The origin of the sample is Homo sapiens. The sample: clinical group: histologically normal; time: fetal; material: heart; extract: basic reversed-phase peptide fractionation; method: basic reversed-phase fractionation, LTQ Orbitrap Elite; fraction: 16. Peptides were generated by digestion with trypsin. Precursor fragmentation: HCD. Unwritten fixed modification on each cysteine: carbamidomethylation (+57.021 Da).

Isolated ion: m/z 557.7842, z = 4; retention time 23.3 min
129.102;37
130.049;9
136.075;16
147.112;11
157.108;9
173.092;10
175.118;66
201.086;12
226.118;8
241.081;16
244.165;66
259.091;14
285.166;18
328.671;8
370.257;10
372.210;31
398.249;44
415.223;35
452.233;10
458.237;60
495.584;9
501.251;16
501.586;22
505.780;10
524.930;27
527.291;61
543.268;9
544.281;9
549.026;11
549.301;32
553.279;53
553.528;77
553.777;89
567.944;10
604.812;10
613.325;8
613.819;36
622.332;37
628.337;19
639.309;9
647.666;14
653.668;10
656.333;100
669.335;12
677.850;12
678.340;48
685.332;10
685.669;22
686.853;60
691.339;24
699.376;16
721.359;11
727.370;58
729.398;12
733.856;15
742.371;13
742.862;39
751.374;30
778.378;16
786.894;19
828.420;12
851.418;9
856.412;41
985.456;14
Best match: RQLEEAEEESQRINANRR, probability 0.99
Mods: none; Molecular formula: C88H150N34O34; Monoisotopic mass: 2227.1054 Da; Cleavages seen: 10 of 17; Protein match: Myosin-11 (MYH11, P35749); Position in protein: 1884-1901
Assigned peaks: 157.11 is y1-18 | 173.09 is internal-EA-28 | 175.12 is y1 | 201.09 is internal-EA | 241.08 is internal-EE-18 | 259.09 is internal-EE | 285.17 is b2 | 328.67 is b5^2 | 370.26 is a3 | 372.21 is y9^3 | 398.25 is b3 | 415.22 is y10^3 | 458.24 is y11^3 | 501.25 is y12^3 | 501.59 is y12^3 isotope | 505.78 is y8-17^2 | 524.93 is y13^3 | 527.29 is b4 | 549.30 is y9-17^2 | 553.28 is p-18^4 | 553.53 is p-17^4 | 553.78 is p-17^4 isotope | 567.94 is y14^3 | 613.82 is y10-17^2 | 622.33 is y10^2 | 628.34 is a5 | 639.31 is b5-17 | 656.33 is b5 | 677.85 is y11-18^2 | 678.34 is y11-17^2 | 685.33 is b17^3 | 685.67 is b17^3 isotope | 686.85 is y11^2 | 691.34 is y17^3 | 699.38 is a6 | 727.37 is b6 | 742.37 is y12-18^2 | 742.86 is y12-17^2 | 751.37 is y12^2 | 778.38 is y13-17^2 | 786.89 is y13^2 | 828.42 is a7 | 851.42 is y14^2 | 856.41 is b7 | 985.46 is b8